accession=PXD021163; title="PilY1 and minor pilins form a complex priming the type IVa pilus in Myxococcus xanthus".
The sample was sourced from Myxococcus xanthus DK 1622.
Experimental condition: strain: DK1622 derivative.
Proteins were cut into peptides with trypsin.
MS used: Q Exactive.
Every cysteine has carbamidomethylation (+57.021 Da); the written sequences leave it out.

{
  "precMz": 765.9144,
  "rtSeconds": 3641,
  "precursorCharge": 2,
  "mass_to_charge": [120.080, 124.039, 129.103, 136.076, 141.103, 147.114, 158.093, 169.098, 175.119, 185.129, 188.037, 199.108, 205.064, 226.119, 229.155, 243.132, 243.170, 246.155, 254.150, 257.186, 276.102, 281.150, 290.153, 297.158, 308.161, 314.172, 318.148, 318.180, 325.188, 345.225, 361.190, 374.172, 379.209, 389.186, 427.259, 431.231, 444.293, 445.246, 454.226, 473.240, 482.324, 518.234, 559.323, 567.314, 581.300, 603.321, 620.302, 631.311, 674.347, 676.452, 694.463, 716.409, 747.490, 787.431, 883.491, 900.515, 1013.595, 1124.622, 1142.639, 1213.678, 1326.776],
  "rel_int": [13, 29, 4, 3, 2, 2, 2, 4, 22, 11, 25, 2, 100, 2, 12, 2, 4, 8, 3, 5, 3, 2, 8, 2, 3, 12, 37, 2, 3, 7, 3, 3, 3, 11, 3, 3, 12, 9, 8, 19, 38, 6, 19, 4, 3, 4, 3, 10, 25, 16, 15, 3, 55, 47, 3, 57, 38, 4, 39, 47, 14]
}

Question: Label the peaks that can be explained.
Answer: 175.119 = y1 +R | 246.155 = y2 +A | 345.225 = y3 +V | 444.293 = y4 +V | 559.323 = y5 +D | 674.347 = y6 +D | 787.431 = y7 +I | 900.515 = y8 +L | 1013.595 = y9 +L | 1142.639 = y10 +E | 1213.678 = y11 +A | 205.064 = b2 +GM(ox) | 318.148 = b3 +I | 389.186 = b4 +A | 631.311 = b6 +EL | 158.093 = y1-NH3 | 883.491 = y8-NH3 | 1124.622 = y10-H2O | 254.150 = b3-CH4SO | 325.188 = b4-CH4SO | 567.314 = b6-CH4SO | 290.153 = a3 | 361.190 = a4 | 603.321 = a6 | 185.129 = int IA | 243.132 = int EL | 314.172 = int IAE

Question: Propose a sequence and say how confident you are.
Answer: {"GM(ox)IAELLIDDVVAR": "secure, 99%"}

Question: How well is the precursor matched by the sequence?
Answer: The m/z calculates to 765.9134, so the error is +1.3 ppm.

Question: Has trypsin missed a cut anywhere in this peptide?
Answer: Missed sites: 0.

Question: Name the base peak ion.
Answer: The ion observed at m/z 205.064 is b2. It represents the first 2 residues (GM), charge 1+.